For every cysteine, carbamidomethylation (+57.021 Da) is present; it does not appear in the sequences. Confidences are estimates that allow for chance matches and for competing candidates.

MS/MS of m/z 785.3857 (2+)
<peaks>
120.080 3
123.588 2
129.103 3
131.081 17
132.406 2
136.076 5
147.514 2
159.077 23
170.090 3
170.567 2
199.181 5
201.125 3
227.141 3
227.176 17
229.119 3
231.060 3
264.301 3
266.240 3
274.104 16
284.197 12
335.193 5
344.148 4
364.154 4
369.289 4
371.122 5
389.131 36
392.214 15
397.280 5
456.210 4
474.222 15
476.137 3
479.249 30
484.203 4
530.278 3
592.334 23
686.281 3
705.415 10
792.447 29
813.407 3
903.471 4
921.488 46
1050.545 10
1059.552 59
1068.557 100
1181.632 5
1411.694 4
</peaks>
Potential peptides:
1. SADDIFESLLSGSTK, 99%
Precursor error: -0.1 ppm
Intensity explained: 75%
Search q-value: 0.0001
Taxon: Trichoplusia ni
Residues the ladder does not order: S1-A2, S13-K15
Matched peaks:
imm(F)	120.08
y1-H2O	129.10
a2	131.08
b2	159.08
int. LL-CO	199.18
int. SL	201.13
int. LL	227.18
int. DI	229.12
int. DD	231.06
b3	274.10
y3	335.19
int. DDI	344.15
b4-H2O	371.12
b4	389.13
y4	392.21
y5	479.25
b5-H2O	484.20
y6	592.33
y7	705.42
y8	792.45
y9-H2O	903.47
y9	921.49
y10-H2O	1050.55
y10	1068.56
y11	1181.63
y13	1411.69

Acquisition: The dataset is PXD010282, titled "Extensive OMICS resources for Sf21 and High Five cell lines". Species listed for the study: Spodoptera frugiperda and Trichoplusia ni. Proteogenomic resource study building genome assemblies and gene predictions for the insect cell lines Sf21 (Spodoptera frugiperda) and High Five (Trichoplusia ni). Deep proteomes of each cell line were acquired to validate predicted genes; there is no experimental treatment. Experimental condition: strain: High Five; material: cells; extract: tryptic peptides, high pH reversed-phase prefractionated; method: MaxQuant Andromeda peak list, HCD FTMS. Digestion protease: trypsin. Charge deconvolution was applied to those fragments whose charge was readable.